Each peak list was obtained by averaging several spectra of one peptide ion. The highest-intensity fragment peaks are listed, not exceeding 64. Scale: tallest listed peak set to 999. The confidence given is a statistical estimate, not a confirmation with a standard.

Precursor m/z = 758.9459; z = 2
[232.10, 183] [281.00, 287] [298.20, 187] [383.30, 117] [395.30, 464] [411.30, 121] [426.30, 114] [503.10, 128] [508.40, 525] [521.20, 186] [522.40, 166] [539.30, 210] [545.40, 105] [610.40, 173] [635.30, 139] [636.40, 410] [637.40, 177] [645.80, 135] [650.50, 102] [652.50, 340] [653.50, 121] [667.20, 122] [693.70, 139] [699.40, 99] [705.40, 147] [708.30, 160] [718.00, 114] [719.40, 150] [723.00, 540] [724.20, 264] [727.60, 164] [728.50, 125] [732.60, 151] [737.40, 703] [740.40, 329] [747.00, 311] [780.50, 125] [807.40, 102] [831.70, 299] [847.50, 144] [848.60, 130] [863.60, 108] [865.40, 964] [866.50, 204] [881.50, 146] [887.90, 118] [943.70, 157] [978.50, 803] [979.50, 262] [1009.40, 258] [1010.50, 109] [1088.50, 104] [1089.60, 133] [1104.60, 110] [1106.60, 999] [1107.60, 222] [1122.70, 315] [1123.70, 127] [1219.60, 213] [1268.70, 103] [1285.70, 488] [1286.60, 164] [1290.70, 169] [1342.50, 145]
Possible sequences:
1. LLAIQIQTQLYGR (99%)
Theoretical neutral mass: 1515.8773 Da
Interpreted peaks:
[232.10, 183][y2+] [281.00, 287][?] [298.20, 187][b3+] [383.30, 117][a4+] [395.30, 464][y3+] [411.30, 121][b4+] [426.30, 114][?] [503.10, 128][?] [508.40, 525][y4+] [521.20, 186][?] [522.40, 166][?] [539.30, 210][b5+] [545.40, 105][?] [610.40, 173][y10++] [635.30, 139][?] [636.40, 410][y5+] [637.40, 177][y5+ iso1] [645.80, 135][?] [650.50, 102][?] [652.50, 340][b6+] [653.50, 121][b6+ iso1] [667.20, 122][?] [693.70, 139][?] [699.40, 99][?] [705.40, 147][?] [708.30, 160][?] [718.00, 114][?] [719.40, 150][y6-H2O+] [723.00, 540][?] [724.20, 264][?] [727.60, 164][?] [728.50, 125][?] [732.60, 151][?] [737.40, 703][y6+] [740.40, 329][?] [747.00, 311][?] [780.50, 125][b7+] [807.40, 102][?] [831.70, 299][?] [847.50, 144][?] [848.60, 130][?] [863.60, 108][b8-H2O+] [865.40, 964][y7+] [866.50, 204][y7+ iso1] [881.50, 146][b8+] [887.90, 118][?] [943.70, 157][?] [978.50, 803][y8+] [979.50, 262][y8+ iso1] [1009.40, 258][?] [1010.50, 109][?] [1088.50, 104][?] [1089.60, 133][y9-NH3+] [1104.60, 110][b10-H2O+] [1106.60, 999][y9+] [1107.60, 222][y9+ iso1] [1122.70, 315][b10+] [1123.70, 127][b10+ iso1] [1219.60, 213][y10+] [1268.70, 103][b11-NH3+] [1285.70, 488][b11+] [1286.60, 164][b11+ iso1] [1290.70, 169][y11+] [1342.50, 145][?]

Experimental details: Sample organism: Schizosaccharomyces pombe. Fragmented by CID. Fragments were measured at unit resolution, so match them within 0.5 m/z.